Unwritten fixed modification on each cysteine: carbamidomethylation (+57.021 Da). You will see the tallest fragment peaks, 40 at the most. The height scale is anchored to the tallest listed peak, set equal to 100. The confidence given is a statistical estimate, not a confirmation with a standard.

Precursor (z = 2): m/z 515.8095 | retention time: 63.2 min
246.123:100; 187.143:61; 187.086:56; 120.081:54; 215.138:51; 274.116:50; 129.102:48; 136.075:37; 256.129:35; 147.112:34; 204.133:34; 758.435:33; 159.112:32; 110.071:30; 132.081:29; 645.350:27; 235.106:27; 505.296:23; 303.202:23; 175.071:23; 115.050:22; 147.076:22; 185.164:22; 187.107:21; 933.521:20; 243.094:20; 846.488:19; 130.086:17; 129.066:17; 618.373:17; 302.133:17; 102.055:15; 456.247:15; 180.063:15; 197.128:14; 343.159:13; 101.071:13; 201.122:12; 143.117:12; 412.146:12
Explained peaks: 102.06 (imm(E)); 129.10 (y1-H2O); 130.09 (y1-NH3); 147.11 (y1); 187.11 (y2-NH3); 187.14 (a2); 197.13 (b2-H2O); 204.13 (y2); 215.14 (b2); 302.13 (int. AET)
Assignment: TLVVAETLGK 90%
Formula: C46H83N11O15 | Calculated monoisotopic mass: 1029.6070 Da | Error: -2.5 ppm | Explained intensity: 27% | Cleavages seen: 3 of 9

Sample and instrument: The sample was digested using trypsin. The mass spectrometer used was Q Exactive, with HCD as the fragmentation method.